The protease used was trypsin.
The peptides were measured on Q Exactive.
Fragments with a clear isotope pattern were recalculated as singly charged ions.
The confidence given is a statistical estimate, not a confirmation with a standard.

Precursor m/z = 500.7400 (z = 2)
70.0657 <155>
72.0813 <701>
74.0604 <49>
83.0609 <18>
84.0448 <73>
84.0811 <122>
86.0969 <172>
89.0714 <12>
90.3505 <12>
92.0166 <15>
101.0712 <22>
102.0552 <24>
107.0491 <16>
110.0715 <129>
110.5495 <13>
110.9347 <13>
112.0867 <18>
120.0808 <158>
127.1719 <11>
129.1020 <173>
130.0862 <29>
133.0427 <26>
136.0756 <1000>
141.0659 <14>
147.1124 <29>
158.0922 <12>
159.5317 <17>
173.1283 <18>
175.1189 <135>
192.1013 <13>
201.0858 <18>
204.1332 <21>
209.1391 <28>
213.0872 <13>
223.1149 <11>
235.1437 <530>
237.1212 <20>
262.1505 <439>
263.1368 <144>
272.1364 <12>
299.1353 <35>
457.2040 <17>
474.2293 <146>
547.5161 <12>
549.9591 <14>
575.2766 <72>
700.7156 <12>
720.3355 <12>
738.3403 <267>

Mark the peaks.
y1 at 175.1189, y2 at 262.1505, y4 at 474.2293, y5 at 575.2766, y6 at 738.3403, b2 at 263.1368, y1-NH3 at 158.0922, y4-NH3 at 457.2040, y6-H2O at 720.3355, a2 at 235.1437, internal PD at 213.0872, imm. P at 70.0657, imm. V at 72.0813, imm. T at 74.0604, imm. R-NH3 at 112.0867, imm. Y at 136.0756

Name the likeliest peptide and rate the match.
VYYTPDSR
Confidence: confident, 99%

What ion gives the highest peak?
At m/z 136.0756: imm. Y, corresponding to the immonium ion of tyrosine.

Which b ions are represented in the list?
b2.

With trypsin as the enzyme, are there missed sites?
None present.